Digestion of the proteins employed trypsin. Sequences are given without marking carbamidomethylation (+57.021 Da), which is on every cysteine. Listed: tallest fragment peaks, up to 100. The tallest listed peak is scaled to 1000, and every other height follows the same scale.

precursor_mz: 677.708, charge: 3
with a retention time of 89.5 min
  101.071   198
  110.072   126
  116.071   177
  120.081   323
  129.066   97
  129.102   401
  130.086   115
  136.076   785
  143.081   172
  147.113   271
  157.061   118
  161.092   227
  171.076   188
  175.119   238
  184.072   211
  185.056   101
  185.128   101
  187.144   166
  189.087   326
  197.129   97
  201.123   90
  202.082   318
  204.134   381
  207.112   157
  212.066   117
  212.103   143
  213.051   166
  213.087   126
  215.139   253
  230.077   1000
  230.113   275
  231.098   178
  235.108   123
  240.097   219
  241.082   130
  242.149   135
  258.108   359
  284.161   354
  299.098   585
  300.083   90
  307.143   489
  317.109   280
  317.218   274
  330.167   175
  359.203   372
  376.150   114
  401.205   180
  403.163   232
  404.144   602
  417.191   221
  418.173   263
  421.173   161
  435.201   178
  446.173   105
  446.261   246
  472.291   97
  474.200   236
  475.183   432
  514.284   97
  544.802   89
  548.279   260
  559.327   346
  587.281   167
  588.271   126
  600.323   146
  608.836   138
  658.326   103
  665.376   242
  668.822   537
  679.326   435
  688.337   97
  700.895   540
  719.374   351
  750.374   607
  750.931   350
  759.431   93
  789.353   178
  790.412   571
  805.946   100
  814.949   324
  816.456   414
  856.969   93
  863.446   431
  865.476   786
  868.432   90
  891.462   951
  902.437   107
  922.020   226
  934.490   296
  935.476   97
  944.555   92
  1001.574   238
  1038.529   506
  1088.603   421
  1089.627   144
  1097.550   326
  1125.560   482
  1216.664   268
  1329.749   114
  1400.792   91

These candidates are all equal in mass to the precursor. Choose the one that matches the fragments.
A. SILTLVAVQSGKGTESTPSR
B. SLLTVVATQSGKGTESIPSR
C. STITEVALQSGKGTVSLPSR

C - STITEVALQSGKGTVSLPSR. For the b and y ions, the match counts are 3 for A, 5 for B and 20 for C.

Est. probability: 99%
Fragment matches:
y17²⁺	865.476
y14²⁺	700.895
y11	1088.603
y8	816.456
y3	359.203
b3-H2O	284.161
y5	559.327
b2	189.087
y16²⁺	814.949
y12	1216.664
y13²⁺	665.376
y1	175.119
y10	1001.574
a2	161.092
y18²⁺	922.020
immonium Q	101.071
b2-H2O	171.076
int TEVA	401.205
int TEV	330.167
y12-NH3²⁺	600.323
y12²⁺	608.836
y13	1329.749
y16-H2O²⁺	805.946
y4	472.291
y7	759.431
y17-NH3²⁺	856.969
y9	944.555
y14	1400.792
y11²⁺	544.802